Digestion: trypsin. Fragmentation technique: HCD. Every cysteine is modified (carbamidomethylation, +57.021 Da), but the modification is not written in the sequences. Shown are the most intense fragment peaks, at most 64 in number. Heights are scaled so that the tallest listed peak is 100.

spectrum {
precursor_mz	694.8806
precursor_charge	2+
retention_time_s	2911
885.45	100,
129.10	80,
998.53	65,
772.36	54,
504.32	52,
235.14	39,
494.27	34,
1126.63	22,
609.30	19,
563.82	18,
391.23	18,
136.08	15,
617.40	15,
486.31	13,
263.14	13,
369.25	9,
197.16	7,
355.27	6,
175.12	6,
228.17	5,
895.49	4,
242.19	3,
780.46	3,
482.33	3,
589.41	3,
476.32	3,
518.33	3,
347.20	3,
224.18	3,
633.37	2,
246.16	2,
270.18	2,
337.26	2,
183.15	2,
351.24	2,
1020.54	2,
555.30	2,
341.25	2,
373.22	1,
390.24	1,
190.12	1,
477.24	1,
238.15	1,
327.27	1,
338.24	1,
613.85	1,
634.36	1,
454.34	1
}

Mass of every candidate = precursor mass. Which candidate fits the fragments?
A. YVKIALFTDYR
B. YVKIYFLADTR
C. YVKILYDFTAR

YVKILYDFTAR, listed as C. Per candidate, the matched b and y ions number 8 for A, 8 for B and 16 for C.

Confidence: 99%
Explained peaks: 175.12: y1, 246.16: y2, 347.20: y3, 494.27: y4, 609.30: y5, 772.36: y6, 885.45: y7, 998.53: y8, 1126.63: y9, 563.82: y9^2, 263.14: b2, 391.23: b3, 504.32: b4, 617.40: b5, 780.46: b6, 895.49: b7, 477.24: y4-NH3, 555.30: y9-NH3^2, 373.22: b3-H2O, 486.31: b4-H2O, 235.14: a2, 476.32: a4, 589.41: a5, 228.17: VK internal, 242.19: KI internal, 341.25: VKI internal, 355.27: KIL internal, 390.24: ILY internal, 454.34: VKIL internal, 518.33: KILY internal, 136.08: imm Y